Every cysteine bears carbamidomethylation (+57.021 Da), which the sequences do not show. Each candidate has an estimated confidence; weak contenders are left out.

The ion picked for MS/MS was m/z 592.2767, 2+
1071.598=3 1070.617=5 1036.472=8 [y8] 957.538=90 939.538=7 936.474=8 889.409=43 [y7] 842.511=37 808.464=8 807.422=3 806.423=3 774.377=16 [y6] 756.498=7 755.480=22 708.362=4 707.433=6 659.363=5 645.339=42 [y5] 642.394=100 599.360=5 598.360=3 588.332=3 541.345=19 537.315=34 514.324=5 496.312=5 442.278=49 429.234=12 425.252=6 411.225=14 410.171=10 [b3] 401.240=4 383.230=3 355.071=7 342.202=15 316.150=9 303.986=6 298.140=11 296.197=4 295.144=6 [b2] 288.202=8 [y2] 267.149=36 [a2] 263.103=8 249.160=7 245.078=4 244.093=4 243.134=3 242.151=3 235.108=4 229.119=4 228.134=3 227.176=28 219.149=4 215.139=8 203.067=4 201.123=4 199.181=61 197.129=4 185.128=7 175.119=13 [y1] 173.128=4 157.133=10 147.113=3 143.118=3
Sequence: FFDEPMELR [secure]
Modified residues: none | Chemical formula: C54H78N12O16S | Explained intensity: 20% | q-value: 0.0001 | Protein: ADP-ribosylation factor GTPase-activating protein 3 (ARFGAP3, Q17R07) | Residues the ladder does not order: P5-E7

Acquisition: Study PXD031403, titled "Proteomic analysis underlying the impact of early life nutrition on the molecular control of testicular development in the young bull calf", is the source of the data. Sample: Bos taurus. Recorded for this sample: material: testes parenchyma. Enzyme: trypsin. Which instrument and fragmentation? Q Exactive and HCD.